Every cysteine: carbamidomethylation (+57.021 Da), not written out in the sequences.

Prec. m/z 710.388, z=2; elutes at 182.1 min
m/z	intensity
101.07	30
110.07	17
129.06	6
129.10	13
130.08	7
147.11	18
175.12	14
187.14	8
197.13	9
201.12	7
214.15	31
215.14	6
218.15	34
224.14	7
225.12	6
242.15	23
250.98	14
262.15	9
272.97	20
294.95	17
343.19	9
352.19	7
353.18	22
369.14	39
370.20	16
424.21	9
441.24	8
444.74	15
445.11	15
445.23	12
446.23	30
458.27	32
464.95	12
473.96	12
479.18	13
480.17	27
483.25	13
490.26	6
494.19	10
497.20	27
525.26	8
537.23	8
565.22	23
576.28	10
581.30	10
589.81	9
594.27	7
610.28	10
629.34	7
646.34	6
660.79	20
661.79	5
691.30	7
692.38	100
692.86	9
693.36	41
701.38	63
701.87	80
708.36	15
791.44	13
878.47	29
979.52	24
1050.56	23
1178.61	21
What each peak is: {"175.12": "y(1)+", "262.15": "y(2)+", "458.27": "y(4)+", "692.38": "y(6)+", "791.44": "y(7)+", "878.47": "y(8)+", "979.52": "y(9)+", "490.26": "y(9)++", "1050.56": "y(10)+", "1178.61": "y(11)+", "589.81": "y(11)++", "242.15": "b(2)+", "370.20": "b(3)+", "581.30": "y(11)-NH3++", "224.14": "b(2)-H2O+", "225.12": "b(2)-NH3+", "352.19": "b(3)-H2O+", "353.18": "b(3)-NH3+", "424.21": "b(4)-NH3+", "525.26": "b(5)-NH3+", "101.07": "a(1)+", "214.15": "a(2)+", "701.38": "prec-H2O++", "701.87": "prec-NH3++", "197.13": "internal VP", "110.07": "H immonium"}
Proposed sequence: QLQATSVPHPVSR
Confidence: very high
Mods: none | Calculated mass: 1418.7630 Da | Matched intensity: 52% | Bond coverage: 9 of 12 | Observed mass: 1418.761 Da | Residues whose order the peaks leave open: Q1-L2, P8-H9, P10-V11

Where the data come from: The material is from Homo sapiens. Recorded for this sample: extract: multidrug inhibitor bead kinase enrichment; method: 2 m monolithic silica-C18 column, Q Exactive. Digestion was done with trypsin. Frag. method: HCD.